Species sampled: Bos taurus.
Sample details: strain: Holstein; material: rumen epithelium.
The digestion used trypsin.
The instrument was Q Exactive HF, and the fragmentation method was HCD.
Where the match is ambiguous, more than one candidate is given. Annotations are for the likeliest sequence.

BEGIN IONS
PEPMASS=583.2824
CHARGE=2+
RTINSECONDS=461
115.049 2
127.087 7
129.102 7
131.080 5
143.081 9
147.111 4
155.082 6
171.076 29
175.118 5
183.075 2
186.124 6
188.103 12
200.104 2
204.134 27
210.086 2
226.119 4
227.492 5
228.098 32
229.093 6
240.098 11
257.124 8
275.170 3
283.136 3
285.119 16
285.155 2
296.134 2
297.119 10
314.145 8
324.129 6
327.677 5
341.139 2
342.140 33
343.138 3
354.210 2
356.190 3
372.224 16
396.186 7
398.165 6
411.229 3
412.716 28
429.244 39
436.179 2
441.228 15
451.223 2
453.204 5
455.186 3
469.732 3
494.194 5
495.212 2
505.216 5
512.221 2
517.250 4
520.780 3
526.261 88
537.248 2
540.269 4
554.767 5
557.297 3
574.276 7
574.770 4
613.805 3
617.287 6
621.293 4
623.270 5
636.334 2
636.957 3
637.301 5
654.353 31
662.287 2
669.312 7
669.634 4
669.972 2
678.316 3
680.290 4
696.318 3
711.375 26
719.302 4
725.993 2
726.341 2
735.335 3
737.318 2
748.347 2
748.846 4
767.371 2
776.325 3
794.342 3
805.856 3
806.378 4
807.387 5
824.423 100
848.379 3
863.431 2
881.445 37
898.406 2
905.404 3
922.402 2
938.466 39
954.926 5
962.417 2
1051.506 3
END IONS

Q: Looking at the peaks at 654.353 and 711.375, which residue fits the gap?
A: The difference is 57.022, which corresponds to glycine (G), residue mass 57.021.

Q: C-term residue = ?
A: Residue: lysine (K).

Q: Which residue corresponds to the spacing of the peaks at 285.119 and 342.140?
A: The peaks are 57.021 apart, matching glycine (G) with residue mass 57.021.

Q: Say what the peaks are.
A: 147.111 is y1 +K, 204.134 is y2 +G, 275.170 is y3 +A, 372.224 is y4 +P, 429.244 is y5 +G, 557.297 is y6 +Q, 654.353 is y7 +P, 327.677 is y7++, 711.375 is y8 +G, 356.190 is y8++, 824.423 is y9 +P[+15.9949], 412.716 is y9++, 881.445 is y10 +G, 441.228 is y10++, 938.466 is y11 +G, 469.732 is y11++, 1051.506 is y12 +P[+15.9949], 526.261 is y12++, 554.767 is y13++ +G, 115.049 is b2 +GG, 228.098 is b3 +P[+15.9949], 285.119 is b4 +G, 342.140 is b5 +G, 455.186 is b6 +P[+15.9949], 737.318 is b9 +GPQ, 794.342 is b10 +G, 962.417 is b12 +PA, 129.102 is y1-H2O, 186.124 is y2-H2O, 354.210 is y4-H2O, 540.269 is y6-NH3, 807.387 is y9-NH3, 210.086 is b3-H2O, 324.129 is b5-H2O, 494.194 is b7-H2O, 719.302 is b9-H2O, 776.325 is b10-H2O, 200.104 is a3, 257.124 is a4, 314.145 is a5, 574.276 is parent-H2O++, 574.770 is parent-NH3++, 127.087 is int(GP-CO), 143.081 is int(GP[+15.9949]-CO), 155.082 is int(GP), 171.076 is int(GP[+15.9949]), 226.119 is int(PQ), 396.186 is int(P[+15.9949]GPQ), 398.165 is int(P[+15.9949]GGP[+15.9949]G), 453.204 is int(P[+15.9949]GPQG)

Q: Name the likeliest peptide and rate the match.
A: GGP[+15.9949]GGP[+15.9949]GPQGPAGK (prob. 90%)

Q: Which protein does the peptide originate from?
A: Collagen alpha-1(III) chain (COL3A1, P04258), residues 441 to 454.